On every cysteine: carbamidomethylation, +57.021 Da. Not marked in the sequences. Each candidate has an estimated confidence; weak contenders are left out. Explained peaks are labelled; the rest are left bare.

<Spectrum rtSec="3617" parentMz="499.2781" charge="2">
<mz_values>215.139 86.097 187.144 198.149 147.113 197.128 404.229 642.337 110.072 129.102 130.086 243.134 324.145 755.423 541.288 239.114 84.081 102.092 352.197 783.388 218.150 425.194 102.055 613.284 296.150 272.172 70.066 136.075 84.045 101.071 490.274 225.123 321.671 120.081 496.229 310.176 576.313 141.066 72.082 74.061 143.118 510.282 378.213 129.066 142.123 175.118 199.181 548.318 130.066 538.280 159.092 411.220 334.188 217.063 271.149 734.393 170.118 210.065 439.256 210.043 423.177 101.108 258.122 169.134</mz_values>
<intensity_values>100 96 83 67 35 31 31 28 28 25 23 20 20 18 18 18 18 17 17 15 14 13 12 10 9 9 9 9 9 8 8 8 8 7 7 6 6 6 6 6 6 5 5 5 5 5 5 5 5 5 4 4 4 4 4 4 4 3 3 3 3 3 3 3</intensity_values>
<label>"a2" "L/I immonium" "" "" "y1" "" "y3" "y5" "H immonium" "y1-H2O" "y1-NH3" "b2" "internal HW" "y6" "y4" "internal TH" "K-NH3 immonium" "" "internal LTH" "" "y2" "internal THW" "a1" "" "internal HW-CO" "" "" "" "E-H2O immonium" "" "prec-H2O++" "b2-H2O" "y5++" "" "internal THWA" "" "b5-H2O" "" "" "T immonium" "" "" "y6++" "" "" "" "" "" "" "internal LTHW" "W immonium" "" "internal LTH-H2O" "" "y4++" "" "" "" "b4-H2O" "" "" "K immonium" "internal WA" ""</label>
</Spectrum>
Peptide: ELLTHWAK (99%)
Modifications: none | Precursor mass error: +2.4 ppm | Share of listed intensity explained: 64% | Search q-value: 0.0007 | Protein match: NADH dehydrogenase [ubiquinone] 1 beta subcomplex subunit 9 (C16A3.5, Q18036) | Position in protein: 131-138

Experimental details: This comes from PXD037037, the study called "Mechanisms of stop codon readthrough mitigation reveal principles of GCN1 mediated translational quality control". The study's record names Caenorhabditis elegans and Homo sapiens. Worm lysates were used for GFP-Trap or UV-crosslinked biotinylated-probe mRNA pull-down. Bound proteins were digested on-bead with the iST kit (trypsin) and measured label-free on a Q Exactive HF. Enzyme used for proteolysis: trypsin. Instrument and fragmentation method: Q Exactive HF, HCD.